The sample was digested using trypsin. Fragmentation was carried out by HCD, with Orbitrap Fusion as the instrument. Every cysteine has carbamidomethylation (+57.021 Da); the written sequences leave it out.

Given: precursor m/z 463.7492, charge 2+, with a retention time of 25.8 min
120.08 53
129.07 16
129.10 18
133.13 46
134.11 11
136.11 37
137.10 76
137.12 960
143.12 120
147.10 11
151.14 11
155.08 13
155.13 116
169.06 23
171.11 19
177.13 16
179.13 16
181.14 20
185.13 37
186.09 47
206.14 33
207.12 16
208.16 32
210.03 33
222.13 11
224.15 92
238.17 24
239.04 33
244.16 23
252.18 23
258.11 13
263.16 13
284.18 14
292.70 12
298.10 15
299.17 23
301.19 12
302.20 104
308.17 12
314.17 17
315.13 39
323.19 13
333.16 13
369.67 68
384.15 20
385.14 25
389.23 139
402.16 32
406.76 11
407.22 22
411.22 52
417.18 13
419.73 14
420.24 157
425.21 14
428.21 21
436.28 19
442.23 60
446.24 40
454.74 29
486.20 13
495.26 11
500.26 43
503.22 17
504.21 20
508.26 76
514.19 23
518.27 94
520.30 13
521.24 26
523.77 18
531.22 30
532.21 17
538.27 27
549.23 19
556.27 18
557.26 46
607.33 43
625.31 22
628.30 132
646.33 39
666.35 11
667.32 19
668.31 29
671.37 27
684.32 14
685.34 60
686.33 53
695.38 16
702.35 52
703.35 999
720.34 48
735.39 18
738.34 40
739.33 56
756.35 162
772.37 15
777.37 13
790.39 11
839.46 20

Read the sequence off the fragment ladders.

Precursor at m/z 463.7492 and 2+, hence neutral mass 925.484 Da.

y-ion series, C-terminus onward, starting at 19.018 (water plus a proton):
y1 155.13: +136.11 = K(+8.01)
y2 302.20: +147.07 = F
y3 389.23: +87.03 = S
y4 518.27: +129.04 = E
y5 646.33: +128.06 = Q
y6 703.35: +57.02 = G
y7 839.46: +136.11 = K(+8.01)
Beyond the last y ion, up to the whole peptide (MH+): 87.03 = S

The b ions, taken from the N-terminus, build up from a proton (1.007):
b ion 224.15: +223.14 = unidentified residues
b ion 538.27: +314.12 = a gap that may be Q + W (this step gives no order)
b ion 625.31: +87.04 = S
b ion 772.37: +147.06 = F
Delta mass, final b ion to full peptide (MH+ minus water): 136.11 = K(+8.01)

Match: SK(+8)GQESFK(+8), calculated mass 925.484 Da.

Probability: 99%
Fragment matches:
| m/z | ion |
|---|---|
| 703.35 | y6 |
| 137.12 | y1-H2O |
| 420.24 | y7^2 |
| 389.23 | y3 |
| 155.13 | y1 |
| 302.20 | y2 |
| 518.27 | y4 |
| 224.15 | b2 |
| 685.34 | y6-H2O |
| 686.33 | y6-NH3 |
| 120.08 | F immonium |
| 186.09 | internal-GQ |
| 500.26 | y4-H2O |
| 315.13 | internal-GQE |
| 646.33 | y5 |
| 206.14 | b2-H2O |
| 402.16 | internal-GQES |
| 454.74 | p-H2O^2 |
| 538.27 | b5 |
| 625.31 | b6 |
| 839.46 | y7 |
| 207.12 | b2-NH3 |
| 772.37 | b7 |
| 284.18 | y2-H2O |
| 258.11 | internal-QE |
| 263.16 | b3-H2O |